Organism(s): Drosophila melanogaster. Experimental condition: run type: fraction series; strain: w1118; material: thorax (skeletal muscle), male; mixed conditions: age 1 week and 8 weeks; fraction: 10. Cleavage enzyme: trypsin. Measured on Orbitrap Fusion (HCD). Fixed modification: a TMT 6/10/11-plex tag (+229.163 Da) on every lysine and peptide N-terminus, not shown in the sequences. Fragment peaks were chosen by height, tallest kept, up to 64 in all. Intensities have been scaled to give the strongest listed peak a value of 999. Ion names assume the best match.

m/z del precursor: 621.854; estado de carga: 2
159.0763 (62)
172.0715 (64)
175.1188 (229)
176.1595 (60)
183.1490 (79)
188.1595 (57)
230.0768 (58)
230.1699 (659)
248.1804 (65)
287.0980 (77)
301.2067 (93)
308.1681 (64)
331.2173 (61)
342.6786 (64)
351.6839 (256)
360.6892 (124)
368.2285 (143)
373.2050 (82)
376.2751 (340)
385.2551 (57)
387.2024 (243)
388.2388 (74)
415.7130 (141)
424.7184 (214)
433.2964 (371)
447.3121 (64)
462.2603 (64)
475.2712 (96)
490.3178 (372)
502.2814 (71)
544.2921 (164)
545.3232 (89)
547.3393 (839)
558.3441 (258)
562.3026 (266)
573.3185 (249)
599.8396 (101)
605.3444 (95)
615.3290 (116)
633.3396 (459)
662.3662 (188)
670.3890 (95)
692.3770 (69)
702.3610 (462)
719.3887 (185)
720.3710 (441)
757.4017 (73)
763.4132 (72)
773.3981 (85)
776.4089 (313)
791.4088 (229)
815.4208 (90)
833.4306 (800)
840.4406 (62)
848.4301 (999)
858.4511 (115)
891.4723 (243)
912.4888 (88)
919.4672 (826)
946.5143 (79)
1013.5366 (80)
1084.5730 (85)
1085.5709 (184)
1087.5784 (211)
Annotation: 175.1188 = y1 +R, 385.2551 = y3 +PI, 670.3890 = y6 +PST, 912.4888 = y9 +NGA, 331.2173 = b1 +T, 502.2814 = b3 +NG, 573.3185 = b4 +A, 757.4017 = b6 +PS, 858.4511 = b7 +T, 368.2285 = y3-NH3, 840.4406 = b7-H2O, 545.3232 = a4, 230.1699 = intact tag
ID: TNGAPSTPIR
Estimated confidence: probable
Modified residues: only the fixed ones; Chemical formula: C50[13C]4H92N15[15N]O17; Share of listed intensity explained: 15%; Backbone bonds with an ion: 6 of 9